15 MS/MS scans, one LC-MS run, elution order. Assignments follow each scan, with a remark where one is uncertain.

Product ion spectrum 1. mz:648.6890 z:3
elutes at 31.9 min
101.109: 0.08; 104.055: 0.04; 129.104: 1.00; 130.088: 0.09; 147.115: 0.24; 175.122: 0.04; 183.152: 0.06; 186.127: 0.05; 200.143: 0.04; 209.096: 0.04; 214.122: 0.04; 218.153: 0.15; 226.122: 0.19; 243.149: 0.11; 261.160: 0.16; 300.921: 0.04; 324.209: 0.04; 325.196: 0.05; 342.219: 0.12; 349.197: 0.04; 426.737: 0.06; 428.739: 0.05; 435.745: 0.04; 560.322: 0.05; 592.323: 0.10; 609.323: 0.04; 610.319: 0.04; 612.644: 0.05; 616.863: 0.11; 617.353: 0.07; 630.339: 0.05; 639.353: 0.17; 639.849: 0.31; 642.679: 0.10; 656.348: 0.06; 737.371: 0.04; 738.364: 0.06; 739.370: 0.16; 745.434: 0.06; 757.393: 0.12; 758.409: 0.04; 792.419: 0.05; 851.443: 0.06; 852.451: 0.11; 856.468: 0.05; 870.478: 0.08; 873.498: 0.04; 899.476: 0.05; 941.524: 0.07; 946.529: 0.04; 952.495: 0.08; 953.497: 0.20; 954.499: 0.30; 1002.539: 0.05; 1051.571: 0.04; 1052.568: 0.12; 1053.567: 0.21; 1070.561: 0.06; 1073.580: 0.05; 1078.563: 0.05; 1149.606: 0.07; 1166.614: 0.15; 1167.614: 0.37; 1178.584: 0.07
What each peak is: y1 +K 147.115; y2 +N 261.160; y6 745.434; y7 +Q 873.498; y8 +E 1002.539; y9 +A 1073.580; b6 656.348; b7 +T 757.393; b8 +L 870.478; b8^2 435.745; b9 +A 941.524; b10 +E 1070.561; b14^2 792.419; y1-H2O 129.104; y1-NH3 130.088; y2-H2O 243.149; y3-H2O 342.219; y7-NH3 856.468; y7-NH3^2 428.739; b8-H2O^2 426.737; b10-H2O 1052.568; precursor-NH3^3 642.679; Imm-K 101.109; b10-H2O M+1 1053.567
Possible peptides:
1. LREDAATLAEQKEQVNK at M+1 (confidence 0.99)

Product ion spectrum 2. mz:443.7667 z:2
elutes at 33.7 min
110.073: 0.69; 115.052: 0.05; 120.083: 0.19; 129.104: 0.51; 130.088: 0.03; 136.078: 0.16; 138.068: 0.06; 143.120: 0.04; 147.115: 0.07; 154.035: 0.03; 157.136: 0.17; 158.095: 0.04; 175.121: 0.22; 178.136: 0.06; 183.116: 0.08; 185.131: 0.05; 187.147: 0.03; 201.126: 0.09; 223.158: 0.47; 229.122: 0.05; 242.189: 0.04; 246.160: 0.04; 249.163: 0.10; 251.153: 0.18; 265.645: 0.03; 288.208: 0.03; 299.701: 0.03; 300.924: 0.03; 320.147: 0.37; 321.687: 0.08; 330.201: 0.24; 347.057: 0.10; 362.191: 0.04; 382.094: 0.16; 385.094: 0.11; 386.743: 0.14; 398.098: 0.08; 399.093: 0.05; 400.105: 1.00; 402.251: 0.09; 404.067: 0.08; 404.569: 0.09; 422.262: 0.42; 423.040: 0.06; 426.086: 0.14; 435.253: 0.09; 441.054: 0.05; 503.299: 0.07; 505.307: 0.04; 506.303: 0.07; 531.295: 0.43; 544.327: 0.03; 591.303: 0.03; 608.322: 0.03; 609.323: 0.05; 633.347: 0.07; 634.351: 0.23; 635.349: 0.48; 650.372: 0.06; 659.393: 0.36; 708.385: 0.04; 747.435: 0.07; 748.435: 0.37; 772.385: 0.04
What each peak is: y1 +R 175.121; y2 +I 288.208; y3 +N 402.251; y4 +E 531.295; y5 +K 659.393; y5^2 330.201; y6^2 +L 386.743; b1 +[+43.0058]-A 115.052; y1-NH3 158.095; y5-NH3^2 321.687; precursor-NH3^2 435.253
Possible peptides:
1. [+43.0058]-ALKENIR (confidence 0.85)

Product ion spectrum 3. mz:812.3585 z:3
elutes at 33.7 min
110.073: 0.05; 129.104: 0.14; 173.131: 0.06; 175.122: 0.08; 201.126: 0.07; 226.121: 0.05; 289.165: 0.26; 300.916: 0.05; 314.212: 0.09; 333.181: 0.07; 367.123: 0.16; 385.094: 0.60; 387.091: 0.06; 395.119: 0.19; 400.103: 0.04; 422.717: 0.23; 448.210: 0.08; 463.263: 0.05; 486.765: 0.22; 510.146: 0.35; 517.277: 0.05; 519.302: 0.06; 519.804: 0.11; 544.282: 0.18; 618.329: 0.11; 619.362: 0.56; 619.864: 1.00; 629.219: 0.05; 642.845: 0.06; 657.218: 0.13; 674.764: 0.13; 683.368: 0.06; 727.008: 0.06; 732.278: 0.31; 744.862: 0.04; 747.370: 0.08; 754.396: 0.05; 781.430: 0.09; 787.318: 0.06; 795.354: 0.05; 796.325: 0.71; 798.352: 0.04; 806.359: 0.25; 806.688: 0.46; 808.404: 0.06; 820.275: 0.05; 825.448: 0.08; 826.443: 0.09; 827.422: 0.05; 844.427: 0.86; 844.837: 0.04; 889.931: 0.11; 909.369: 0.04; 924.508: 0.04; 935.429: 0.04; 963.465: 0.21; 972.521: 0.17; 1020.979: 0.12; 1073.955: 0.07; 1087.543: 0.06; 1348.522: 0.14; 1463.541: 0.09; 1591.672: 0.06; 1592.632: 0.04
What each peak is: y1 +R 175.122; y2 +N 289.165; y4 +VE 517.277; y5 +T 618.329; y6 +E 747.370; y7 +P 844.427; y7^2 422.717; y8 +K 972.521; y8^2 486.765; y9 +D 1087.543; y9^2 544.282; y13^2 808.404; y14^2 +Y 889.931; y15^2 +F 963.465; y16^2 +D 1020.979; b4 395.119; b5 +D 510.146; b6 +F 657.218; b7 +Y 820.275; b11 1348.522; b11^2 674.764; b12 +D 1463.541; b12^2 732.278; b13^2 +K 796.325; b15^2 +PE 909.369; b18^2 +TVE 1073.955; b13-H2O^2 787.318; a4 367.123; a6 629.219; precursor-H2O^3 806.359; precursor-NH3^3 806.688; int. TV-CO 173.131; int. TV 201.126; Imm-H 110.073
Possible peptides:
1. C[+39.9949]GGHDFYQREDDKPETVENR (confidence 0.70)

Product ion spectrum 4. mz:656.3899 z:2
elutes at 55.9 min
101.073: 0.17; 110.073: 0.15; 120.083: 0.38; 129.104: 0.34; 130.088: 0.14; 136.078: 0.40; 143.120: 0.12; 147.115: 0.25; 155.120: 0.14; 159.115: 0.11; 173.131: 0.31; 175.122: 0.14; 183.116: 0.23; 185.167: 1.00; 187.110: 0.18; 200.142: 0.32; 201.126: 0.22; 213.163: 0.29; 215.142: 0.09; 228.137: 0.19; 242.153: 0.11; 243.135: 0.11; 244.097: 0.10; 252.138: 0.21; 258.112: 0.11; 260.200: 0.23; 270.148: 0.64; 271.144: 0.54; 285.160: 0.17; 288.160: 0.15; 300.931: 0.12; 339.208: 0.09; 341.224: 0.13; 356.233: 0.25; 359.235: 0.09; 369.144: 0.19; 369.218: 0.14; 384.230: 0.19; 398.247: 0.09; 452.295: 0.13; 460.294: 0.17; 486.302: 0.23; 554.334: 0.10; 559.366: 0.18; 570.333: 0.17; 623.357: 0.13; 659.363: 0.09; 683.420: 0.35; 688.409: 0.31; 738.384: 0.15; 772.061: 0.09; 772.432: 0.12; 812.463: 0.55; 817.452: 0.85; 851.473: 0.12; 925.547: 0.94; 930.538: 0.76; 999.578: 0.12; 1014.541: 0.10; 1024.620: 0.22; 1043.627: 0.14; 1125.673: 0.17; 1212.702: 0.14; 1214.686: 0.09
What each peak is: y1 +K 147.115; y5 570.333; y6 +L 683.420; y7 +E 812.463; y8 +L 925.547; y9 +V 1024.620; y10 +T 1125.673; y11 +S 1212.702; b2 +VS 187.110; b3 +T 288.160; y1-H2O 129.104; y1-NH3 130.088; y10-H2O^2 554.334; b3-H2O 270.148; b4-H2O 369.218; a2 159.115
Possible peptides:
1. VSTVLELND[-18.0106]LVK (confidence 0.85)

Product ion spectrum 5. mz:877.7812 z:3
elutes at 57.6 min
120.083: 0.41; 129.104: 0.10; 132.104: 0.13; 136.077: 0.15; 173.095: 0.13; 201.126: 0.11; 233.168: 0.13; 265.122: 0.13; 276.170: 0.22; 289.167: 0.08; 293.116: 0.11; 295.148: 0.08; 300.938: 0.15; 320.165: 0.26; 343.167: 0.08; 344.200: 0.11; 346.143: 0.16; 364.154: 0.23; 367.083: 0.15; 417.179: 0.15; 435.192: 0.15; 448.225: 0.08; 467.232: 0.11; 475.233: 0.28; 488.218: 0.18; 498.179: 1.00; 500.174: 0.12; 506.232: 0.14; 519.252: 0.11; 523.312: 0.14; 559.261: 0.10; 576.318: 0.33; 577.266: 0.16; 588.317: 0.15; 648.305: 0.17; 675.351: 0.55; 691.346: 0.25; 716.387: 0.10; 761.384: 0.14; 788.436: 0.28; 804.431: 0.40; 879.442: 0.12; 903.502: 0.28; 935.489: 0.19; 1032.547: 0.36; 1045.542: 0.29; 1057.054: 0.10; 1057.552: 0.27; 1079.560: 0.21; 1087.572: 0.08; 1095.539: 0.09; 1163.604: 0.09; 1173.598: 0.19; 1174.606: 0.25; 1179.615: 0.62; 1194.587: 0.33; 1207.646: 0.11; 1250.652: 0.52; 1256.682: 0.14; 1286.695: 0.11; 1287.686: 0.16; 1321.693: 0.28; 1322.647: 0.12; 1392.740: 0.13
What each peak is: y2 +NR 289.167; y4 +GE 475.233; y5 +L 588.317; y6 +S 675.351; y7 +I 788.436; y8 +F 935.489; y10 +GS 1079.560; y11 +D 1194.587; b3 +KNT 344.200; b6 +PQF 716.387; b7 +Y 879.442; b9 +TD 1095.539; b11 +LN 1322.647; int. DLN 343.167; Imm-F 120.083; Imm-Y 136.077
Possible peptides:
1. KNTPQFYTDLNIDGSFISLGENR at M+2 (confidence 0.90)

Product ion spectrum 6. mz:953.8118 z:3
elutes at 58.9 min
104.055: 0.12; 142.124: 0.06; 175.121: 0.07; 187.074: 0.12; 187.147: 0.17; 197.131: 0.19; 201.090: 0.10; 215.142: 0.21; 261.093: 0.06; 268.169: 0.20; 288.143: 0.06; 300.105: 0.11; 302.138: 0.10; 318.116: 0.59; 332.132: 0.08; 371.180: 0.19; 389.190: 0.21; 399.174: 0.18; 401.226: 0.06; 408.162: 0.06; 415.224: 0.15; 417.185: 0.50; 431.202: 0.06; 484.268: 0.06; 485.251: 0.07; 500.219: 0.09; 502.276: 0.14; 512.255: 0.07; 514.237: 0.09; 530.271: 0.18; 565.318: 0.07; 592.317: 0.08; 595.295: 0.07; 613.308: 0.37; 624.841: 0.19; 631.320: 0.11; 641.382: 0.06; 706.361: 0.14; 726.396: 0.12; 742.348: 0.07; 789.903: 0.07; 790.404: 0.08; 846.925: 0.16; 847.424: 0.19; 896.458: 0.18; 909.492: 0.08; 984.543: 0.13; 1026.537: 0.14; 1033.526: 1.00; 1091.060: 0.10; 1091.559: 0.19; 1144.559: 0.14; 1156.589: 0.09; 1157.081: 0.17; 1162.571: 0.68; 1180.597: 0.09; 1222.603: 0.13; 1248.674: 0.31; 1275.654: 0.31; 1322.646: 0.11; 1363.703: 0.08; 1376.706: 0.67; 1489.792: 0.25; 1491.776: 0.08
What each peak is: y1 +R 175.121; y4 +YNL 565.318; y7 +SEK 909.492; y10 +PEL 1248.674; y10^2 624.841; y11 +D 1363.703; y12 +Q 1491.776; y13^2 +S 789.903; y14^2 +N 846.925; y15^2 +V 896.458; y17^2 +FL 1026.537; y18^2 +E 1091.060; y19^2 +M 1156.589; b2 +LT 215.142; b4 +AE 415.224; b2-H2O 197.131; b3-H2O 268.169; a2 187.147; int. TAE 302.138; int. AEM 332.132; int. MEF 408.162; Imm-M 104.055; y13^2 M+1 790.404; y14^2 M+1 847.424; y18^2 M+1 1091.559; y19^2 M+1 1157.081
Possible peptides:
1. LTAEMMEFLVNSQDPELSEKYNLR at M+2 (confidence 0.99)

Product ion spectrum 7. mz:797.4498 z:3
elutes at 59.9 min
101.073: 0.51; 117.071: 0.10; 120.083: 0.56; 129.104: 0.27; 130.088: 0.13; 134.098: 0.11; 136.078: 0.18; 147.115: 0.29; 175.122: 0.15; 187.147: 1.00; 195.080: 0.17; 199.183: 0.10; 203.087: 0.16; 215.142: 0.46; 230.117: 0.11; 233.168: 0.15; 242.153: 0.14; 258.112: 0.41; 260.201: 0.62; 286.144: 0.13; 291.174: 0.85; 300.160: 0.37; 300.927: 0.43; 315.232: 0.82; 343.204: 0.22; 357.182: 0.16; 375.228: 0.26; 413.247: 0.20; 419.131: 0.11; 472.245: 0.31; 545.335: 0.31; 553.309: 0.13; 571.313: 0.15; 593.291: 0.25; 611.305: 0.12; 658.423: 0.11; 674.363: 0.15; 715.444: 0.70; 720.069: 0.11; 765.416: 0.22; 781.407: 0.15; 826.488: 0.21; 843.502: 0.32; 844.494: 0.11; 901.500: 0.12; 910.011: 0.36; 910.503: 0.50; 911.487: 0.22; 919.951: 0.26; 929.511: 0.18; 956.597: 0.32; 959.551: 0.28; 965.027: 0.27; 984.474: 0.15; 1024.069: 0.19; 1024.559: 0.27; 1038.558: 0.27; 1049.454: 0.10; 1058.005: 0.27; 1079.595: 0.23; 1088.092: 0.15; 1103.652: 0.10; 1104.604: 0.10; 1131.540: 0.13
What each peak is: y1 +K 147.115; y2 +I 260.201; y3 +D 375.228; y5 +GI 545.335; y6 +L 658.423; y7 +G 715.444; y8 +Q 843.502; y9 +L 956.597; y10 +F 1103.652; y17^2 910.011; y18^2 +V 959.551; y19^2 +E 1024.069; y20^2 +Q 1088.092; b2 +TL 215.142; b3 +Q 343.204; b4 +E 472.245; b5 +V 571.313; y1-H2O 129.104; y1-NH3 130.088; y8-NH3 826.488; y8-H2O^2 413.247; y17-NH3^2 901.500; y20-NH3^2 1079.595; b5-H2O 553.309; b6-NH3 611.305; b14-NH3^2 765.416; a2 187.147; int. QE-CO 230.117; int. LQ 242.153; int. QE 258.112; int. EVG 286.144; int. QEV 357.182; Imm-Q 101.073; Imm-F 120.083
Possible peptides:
1. TLQEVGLDKSNTFLQGLGIDIK at M+1 (confidence 0.99)

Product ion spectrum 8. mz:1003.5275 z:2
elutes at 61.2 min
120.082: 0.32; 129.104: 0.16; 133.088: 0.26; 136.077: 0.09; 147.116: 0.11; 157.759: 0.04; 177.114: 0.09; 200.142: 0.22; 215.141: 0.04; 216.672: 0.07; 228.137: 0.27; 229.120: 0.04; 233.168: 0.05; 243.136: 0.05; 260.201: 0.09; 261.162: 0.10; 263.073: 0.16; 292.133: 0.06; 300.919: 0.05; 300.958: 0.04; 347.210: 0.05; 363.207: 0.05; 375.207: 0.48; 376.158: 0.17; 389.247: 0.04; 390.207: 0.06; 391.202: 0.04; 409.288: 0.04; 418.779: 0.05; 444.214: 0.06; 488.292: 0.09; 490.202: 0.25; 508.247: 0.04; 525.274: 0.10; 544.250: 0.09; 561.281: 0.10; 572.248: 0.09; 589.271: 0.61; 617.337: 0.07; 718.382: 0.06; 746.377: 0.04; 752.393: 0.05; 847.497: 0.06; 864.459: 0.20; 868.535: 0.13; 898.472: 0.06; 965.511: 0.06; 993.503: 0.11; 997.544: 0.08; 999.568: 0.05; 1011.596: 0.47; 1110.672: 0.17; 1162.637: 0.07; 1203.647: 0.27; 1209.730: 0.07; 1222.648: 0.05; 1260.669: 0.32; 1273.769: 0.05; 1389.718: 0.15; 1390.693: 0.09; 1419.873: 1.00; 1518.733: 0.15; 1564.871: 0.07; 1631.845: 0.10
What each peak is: y1 +K 147.116; y2 +L 260.201; y3 +E 389.247; y7 864.459; y8 +E 993.503; y10 +PI 1203.647; y11 +G 1260.669; y12 +E 1389.718; y13 +E 1518.733; y14 +L 1631.845; b2 +NL 228.137; b3 +F 375.207; b4 +L 488.292; b5 +E 617.337; b6 +E 746.377; y1-H2O 129.104; a2 200.142; a3 347.210; int. FLE 390.207; Imm-F 120.082
Possible peptides:
1. NLFLEEGPIEGSW[+31.9898]IELK (confidence 0.85)

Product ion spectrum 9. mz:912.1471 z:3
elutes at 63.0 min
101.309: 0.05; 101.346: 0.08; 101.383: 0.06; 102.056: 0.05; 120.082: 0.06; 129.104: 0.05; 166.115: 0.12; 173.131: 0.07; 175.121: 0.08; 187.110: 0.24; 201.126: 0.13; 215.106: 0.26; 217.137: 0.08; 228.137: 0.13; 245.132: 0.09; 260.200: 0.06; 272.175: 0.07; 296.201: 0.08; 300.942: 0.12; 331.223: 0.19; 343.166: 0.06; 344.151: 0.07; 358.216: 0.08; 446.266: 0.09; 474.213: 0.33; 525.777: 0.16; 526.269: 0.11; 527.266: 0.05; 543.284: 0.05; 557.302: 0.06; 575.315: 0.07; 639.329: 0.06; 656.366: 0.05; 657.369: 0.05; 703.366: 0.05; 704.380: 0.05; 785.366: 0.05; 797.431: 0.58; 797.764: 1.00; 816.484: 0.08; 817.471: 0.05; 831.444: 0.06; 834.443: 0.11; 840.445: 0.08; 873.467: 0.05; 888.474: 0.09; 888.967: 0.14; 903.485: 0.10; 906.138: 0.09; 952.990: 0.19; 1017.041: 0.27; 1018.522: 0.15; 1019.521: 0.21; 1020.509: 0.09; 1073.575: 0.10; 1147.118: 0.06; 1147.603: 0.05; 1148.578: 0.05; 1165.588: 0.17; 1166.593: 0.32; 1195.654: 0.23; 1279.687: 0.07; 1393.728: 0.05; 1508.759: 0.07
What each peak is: y1 +R 175.121; y2 +R 331.223; y2^2 166.115; y8^2 525.777; y9 +D 1165.588; y14^2 831.444; y15^2 +N 888.474; y16^2 +E 952.990; y17^2 +K 1017.041; y18^2 +L 1073.575; y19^2 +F 1147.118; y20^2 +P 1195.654; y20^3 797.431; y21^3 +E 840.445; y22^3 +V 873.467; b2 +DV 215.106; b3 +E 344.151; a2 187.110; precursor-NH3^3 906.138; int. VEN 343.166; int. PFL 358.216; Imm-E 102.056; Imm-F 120.082; y20^3 M+1 797.764; y9 M+1 1166.593
Possible peptides:
1. DVEPFLKENAAQIIDYVVENDRR at M+1 (confidence 0.90)

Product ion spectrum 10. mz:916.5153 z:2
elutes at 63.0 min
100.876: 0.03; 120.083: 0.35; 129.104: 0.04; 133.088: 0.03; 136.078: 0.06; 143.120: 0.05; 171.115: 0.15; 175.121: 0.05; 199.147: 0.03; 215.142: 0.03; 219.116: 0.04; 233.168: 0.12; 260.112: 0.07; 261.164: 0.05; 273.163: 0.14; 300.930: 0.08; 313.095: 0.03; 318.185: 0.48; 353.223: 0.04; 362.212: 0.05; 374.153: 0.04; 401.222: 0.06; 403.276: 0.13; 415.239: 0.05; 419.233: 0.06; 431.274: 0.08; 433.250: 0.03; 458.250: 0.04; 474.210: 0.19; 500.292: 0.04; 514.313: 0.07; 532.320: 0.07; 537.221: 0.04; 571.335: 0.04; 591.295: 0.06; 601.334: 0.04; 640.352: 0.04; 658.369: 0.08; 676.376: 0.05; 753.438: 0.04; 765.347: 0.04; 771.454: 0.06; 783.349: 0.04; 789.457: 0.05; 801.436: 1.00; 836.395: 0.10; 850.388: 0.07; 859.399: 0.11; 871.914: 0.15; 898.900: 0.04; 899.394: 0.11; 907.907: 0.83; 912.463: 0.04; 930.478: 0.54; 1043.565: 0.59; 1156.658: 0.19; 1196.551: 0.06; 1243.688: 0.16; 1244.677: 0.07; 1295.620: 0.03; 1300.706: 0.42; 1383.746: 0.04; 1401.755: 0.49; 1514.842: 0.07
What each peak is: y1 +R 175.121; y5 591.295; y7 +PI 801.436; y8 +E 930.478; y9 +L 1043.565; y10 +L 1156.658; y11 +S 1243.688; y12 +G 1300.706; y13 +T 1401.755; y14 +I 1514.842; b2 +VA 171.115; b3 +F 318.185; b4 +I 431.274; b5 +T 532.320; b7 +GS 676.376; b8 +L 789.457; y8-H2O 912.463; y13-H2O 1383.746; b5-H2O 514.313; b6-H2O 571.335; b7-H2O 658.369; b8-H2O 771.454; a2 143.120; a4 403.276; int. IT 215.142; int. AF 219.116; int. FI-CO 233.168; int. FI 261.164; int. FIT 362.212; int. FITG 419.233; int. AFIT 433.250; Imm-F 120.083; Imm-Y 136.078
Possible peptides:
1. VAFITGSLLEPIN[-17.0265]GVYR (confidence 0.70)

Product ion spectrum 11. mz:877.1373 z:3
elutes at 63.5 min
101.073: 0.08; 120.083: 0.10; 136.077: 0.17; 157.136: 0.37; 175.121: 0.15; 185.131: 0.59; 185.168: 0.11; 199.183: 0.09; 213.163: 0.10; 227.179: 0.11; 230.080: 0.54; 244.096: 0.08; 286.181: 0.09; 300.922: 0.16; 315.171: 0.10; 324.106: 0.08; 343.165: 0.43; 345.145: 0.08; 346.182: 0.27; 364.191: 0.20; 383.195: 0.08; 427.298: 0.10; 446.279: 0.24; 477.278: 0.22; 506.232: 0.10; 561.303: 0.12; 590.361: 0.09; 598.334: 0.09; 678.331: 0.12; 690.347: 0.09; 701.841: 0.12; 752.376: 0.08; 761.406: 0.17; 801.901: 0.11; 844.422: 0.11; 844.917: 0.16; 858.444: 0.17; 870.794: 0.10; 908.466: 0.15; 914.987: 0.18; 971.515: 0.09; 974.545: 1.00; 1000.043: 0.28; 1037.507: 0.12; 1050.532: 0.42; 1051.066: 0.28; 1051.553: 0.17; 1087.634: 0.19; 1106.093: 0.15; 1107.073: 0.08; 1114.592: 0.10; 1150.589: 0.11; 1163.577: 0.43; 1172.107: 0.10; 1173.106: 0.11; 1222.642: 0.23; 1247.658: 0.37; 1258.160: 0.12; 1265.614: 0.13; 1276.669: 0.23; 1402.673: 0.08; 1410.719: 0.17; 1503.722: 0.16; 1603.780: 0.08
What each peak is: y1 +R 175.121; y4 +IGT 446.279; y5 +D 561.303; y6 +E 690.347; y8 +FA 908.466; y9 +E 1037.507; y10 +L 1150.589; y11 +D 1265.614; y12 +H 1402.673; y12^2 701.841; y13 +T 1503.722; y13^2 752.376; y14^2 +V 801.901; y15^2 +I 858.444; y16^2 +L 914.987; y17^2 +I 971.515; y18^2 +G 1000.043; y20^2 +QT 1114.592; y21^2 +D 1172.107; y22^2 +T 1222.642; y23^2 +A 1258.160; b2 +IA 185.131; b3 +T 286.181; y20-NH3^2 1106.093; y21-NH3^2 1163.577; b4-H2O 383.195; a2 157.136; precursor-H2O^3 870.794; int. IV-CO 185.168; int. IL-CO 199.183; int. IV 213.163; int. IL 227.179; int. DQ 244.096; int. TDQ 345.145; int. LIVT 427.298; Imm-Q 101.073; Imm-F 120.083
Possible peptides:
1. IATDQTGILIVTHDLEFAEDIGTR at M+1 (confidence 0.99)

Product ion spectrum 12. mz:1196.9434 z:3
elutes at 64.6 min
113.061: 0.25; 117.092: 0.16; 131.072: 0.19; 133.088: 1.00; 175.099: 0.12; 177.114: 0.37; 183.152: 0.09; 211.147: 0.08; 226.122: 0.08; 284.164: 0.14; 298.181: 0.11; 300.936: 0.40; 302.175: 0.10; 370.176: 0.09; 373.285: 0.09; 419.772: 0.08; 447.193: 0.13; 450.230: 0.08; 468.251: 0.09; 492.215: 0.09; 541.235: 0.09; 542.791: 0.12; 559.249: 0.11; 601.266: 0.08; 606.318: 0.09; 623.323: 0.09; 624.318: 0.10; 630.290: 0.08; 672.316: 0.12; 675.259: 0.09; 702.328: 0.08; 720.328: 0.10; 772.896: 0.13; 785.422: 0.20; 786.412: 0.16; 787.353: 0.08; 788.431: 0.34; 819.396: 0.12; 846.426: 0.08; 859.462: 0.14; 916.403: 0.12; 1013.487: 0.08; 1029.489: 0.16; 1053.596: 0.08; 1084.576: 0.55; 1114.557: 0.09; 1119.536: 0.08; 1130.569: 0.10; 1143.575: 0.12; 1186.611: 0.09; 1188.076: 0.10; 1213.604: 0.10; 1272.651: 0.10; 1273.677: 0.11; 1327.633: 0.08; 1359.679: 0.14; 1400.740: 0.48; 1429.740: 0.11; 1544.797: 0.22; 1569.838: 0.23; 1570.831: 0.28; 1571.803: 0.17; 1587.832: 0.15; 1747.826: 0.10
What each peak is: y4 450.230; y7 +PLQ 788.431; y8 +A 859.462; y10 +PQ 1084.576; y10^2 542.791; y12 +ST 1272.651; y13 +S 1359.679; y15 +PL 1569.838; y15^2 785.422; b5 559.249; b6 +L 672.316; b8 +ED 916.403; b9 +L 1029.489; b11 +LA 1213.604; b12 +N 1327.633; b14 +PF 1571.803; b5-H2O 541.235; int. PLS 298.181; int. PFSD 447.193; int. PLQE 468.251; y15 M+1 1570.831
Possible peptides:
1. EVNSELEDLLANPFSDATAPLSSTPQAPLQESSK at M+3 (confidence 0.90)

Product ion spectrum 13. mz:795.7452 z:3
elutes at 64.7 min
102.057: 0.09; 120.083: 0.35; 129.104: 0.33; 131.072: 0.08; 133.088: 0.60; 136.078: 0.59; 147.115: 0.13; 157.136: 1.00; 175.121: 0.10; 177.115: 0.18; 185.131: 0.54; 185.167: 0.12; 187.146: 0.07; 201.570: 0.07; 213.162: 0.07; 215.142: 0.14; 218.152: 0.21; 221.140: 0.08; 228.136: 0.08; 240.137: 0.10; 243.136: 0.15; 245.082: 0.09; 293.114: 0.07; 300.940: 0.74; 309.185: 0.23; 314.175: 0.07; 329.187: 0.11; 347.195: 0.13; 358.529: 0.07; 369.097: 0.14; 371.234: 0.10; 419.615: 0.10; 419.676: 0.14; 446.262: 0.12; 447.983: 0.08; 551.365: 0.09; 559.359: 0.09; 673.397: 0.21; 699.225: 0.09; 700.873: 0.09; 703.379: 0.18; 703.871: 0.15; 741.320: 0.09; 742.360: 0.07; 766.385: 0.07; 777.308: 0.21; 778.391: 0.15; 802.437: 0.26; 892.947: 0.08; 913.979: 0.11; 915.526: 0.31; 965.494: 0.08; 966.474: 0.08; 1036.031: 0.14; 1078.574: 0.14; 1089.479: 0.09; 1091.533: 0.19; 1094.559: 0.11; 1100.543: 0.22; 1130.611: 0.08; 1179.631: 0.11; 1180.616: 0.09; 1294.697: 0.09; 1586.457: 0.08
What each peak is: y1 +K 147.115; y2 +A 218.152; y3 +E 347.195; y4 +V 446.262; y5 +L 559.359; y6 +N 673.397; y7 +E 802.437; y8 +I 915.526; y9 +Y 1078.574; y10 +T 1179.631; y12^2 +IN 703.871; y15^2 +YEK 913.979; y17^2 +DE 1036.031; y18^2 +E 1100.543; b2 +AL 185.131; b3 +E 314.175; b9 1091.533; y1-H2O 129.104; y3-H2O 329.187; a2 157.136; int. LV-CO 185.167; int. LV 213.162; int. LE-CO 215.142; int. IN 228.136; int. LE 243.136; int. EY 293.114; int. EKI 371.234; Imm-E 102.057; Imm-Y 136.078
Possible peptides:
1. ALEDEYEKINTYIENLVEAK at M+1 (confidence 0.99)

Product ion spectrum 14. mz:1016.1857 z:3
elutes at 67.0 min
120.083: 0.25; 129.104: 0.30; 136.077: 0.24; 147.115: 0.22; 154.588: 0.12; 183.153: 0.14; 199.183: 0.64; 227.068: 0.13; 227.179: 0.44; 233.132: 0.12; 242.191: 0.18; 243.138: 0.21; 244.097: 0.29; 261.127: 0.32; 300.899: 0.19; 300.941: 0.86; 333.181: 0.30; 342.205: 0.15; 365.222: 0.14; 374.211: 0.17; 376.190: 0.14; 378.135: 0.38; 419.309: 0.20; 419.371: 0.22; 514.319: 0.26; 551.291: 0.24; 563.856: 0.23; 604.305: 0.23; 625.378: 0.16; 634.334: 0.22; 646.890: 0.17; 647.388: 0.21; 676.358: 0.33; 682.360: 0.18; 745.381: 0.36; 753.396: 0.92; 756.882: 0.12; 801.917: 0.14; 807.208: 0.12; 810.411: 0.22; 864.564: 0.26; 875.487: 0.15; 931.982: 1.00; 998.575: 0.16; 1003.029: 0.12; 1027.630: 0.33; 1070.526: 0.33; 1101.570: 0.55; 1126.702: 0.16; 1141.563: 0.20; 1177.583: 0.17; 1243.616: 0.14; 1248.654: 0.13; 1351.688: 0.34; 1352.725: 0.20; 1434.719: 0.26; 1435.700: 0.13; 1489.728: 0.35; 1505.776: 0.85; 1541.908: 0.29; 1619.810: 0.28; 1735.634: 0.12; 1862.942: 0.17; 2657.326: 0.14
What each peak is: y1 +K 147.115; y3 +GE 333.181; y6 +GIM 634.334; y8 +LQ 875.487; y10 +PE 1101.570; y10^2 551.291; y11 +F 1248.654; y13 +GE 1434.719; y21^2 1177.583; b13^2 756.882; y1-H2O 129.104; y25-NH3^2 1435.700; b12-H2O^2 682.360; Imm-F 120.083; Imm-Y 136.077
Possible peptides:
1. ASEIYKFDLVTNMVGEFPELQGIMGEK at M+1 (confidence 0.90)

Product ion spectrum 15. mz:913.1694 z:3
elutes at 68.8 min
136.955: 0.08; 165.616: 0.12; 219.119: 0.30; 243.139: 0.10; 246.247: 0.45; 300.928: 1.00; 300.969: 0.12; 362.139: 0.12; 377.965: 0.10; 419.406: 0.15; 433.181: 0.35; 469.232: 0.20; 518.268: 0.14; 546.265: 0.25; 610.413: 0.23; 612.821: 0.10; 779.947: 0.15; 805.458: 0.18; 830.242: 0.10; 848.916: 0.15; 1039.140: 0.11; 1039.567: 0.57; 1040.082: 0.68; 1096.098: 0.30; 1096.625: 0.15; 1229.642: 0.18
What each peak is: y5 610.413; y10 1229.642; y14^2 805.458; y18^2 1039.567; y19^2 +L 1096.098; b3 +M[+15.9949]VD 362.139; b4 +A 433.181; b5 +I 546.265; a2 219.119; a5 518.268; int. PELE 469.232
Possible peptides:
1. M[+15.9949]VDAILPELEPLAVFEIDDPIRPK at M+1 (confidence 0.90)

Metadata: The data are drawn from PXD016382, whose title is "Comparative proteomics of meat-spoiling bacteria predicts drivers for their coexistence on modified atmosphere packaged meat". Recorded for this sample: material: bacterial cells; medium: meat simulation medium; time: exponential growth phase. The peptides result from digestion with trypsin. Instrument and fragmentation method: Q Exactive HF-X, HCD.